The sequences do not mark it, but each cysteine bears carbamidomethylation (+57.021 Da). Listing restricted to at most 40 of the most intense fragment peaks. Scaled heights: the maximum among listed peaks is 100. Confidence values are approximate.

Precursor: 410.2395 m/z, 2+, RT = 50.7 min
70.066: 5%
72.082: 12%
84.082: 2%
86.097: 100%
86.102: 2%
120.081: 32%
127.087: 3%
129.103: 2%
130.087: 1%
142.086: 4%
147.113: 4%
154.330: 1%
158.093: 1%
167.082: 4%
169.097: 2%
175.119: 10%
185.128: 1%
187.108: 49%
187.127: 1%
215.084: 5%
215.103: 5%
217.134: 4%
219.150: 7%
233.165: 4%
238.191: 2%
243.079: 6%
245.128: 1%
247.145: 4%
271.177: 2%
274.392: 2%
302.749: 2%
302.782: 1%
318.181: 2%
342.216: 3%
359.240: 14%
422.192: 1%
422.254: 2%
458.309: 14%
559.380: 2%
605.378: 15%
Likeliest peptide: DVFVALR
Estimated probability: 95%
Not ruled out: n/a
Mods: none
Share of listed intensity explained: 82%
Backbone bonds with an ion: 4 of 6
Observed mass: 818.464 Da
Annotated peaks: 175.119 [y1 +R], 359.240 [y3 +AL], 458.309 [y4 +V], 605.378 [y5 +F], 215.103 [b2 +DV], 158.093 [y1-NH3], 271.177 [y2-NH3], 342.216 [y3-NH3], 187.108 [a2], 185.128 [AL internal], 219.150 [VF-CO internal], 247.145 [VF internal], 318.181 [FVA internal], 72.082 [immonium V], 86.097 [immonium L/I], 120.081 [immonium F]

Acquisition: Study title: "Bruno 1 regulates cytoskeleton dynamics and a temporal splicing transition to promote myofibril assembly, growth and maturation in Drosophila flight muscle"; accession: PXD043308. This sample is of Drosophila melanogaster origin. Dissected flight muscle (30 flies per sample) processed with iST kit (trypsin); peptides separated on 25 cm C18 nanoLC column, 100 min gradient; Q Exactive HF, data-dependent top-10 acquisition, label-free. Recorded for this sample: material: flight muscle. The enzyme used for digestion was trypsin. The instrument in this experiment was Q Exactive HF; ions were fragmented by HCD.